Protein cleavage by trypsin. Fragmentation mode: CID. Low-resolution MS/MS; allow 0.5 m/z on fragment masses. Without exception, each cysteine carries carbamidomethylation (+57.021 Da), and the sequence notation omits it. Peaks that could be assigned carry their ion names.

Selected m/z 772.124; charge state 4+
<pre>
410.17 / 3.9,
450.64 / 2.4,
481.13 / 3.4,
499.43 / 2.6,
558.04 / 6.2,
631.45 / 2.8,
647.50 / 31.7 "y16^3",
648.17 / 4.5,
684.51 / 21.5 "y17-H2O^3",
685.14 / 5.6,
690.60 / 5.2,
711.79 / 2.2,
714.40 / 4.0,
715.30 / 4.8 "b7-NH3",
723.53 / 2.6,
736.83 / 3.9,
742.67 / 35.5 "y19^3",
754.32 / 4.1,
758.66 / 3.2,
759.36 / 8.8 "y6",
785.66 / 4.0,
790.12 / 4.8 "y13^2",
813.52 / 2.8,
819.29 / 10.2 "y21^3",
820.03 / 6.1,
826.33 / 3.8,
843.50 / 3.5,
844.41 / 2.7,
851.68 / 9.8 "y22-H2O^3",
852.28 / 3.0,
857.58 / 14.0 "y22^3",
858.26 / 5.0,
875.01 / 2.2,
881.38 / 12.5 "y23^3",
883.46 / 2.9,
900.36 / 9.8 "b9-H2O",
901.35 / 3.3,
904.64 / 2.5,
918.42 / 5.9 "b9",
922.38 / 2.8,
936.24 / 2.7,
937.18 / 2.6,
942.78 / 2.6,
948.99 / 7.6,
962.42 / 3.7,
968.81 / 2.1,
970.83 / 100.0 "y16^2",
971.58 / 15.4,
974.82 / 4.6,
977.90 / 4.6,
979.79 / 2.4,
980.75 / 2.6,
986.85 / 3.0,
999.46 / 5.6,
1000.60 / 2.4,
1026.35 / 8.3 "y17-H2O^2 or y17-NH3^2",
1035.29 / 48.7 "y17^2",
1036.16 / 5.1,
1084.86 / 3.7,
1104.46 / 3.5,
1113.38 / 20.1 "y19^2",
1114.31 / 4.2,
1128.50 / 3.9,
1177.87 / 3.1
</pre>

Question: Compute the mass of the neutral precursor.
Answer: Subtract 1.00728 from the m/z and multiply the result by 4: 3084.467 Da.

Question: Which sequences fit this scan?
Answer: QNDSADTEGVEPTYHVLDLQNVLREDK (0.99)